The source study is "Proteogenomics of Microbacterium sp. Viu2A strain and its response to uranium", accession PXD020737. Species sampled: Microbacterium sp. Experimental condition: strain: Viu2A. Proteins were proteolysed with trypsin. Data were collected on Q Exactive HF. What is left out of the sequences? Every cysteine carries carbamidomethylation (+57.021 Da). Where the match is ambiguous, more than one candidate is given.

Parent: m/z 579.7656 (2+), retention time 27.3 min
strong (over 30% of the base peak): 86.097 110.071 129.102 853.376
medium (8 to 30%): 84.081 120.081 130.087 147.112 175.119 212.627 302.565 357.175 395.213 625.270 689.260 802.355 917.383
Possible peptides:
- GAIDIDDHM[+15.9949]R 90%
Modifications: oxidation on M9; Formula: C46H75N15O18S; Precursor mass error: +2.7 ppm; Precursor neutral mass: 1157.517 Da
Assignments:
86.097  immonium L/I
110.071  immonium H
175.119  y1+
357.175  b4+
395.213  y3-CH4SO+
625.270  y5-CH4SO+
689.260  y5+
802.355  y6+
853.376  y7-CH4SO+
917.383  y7+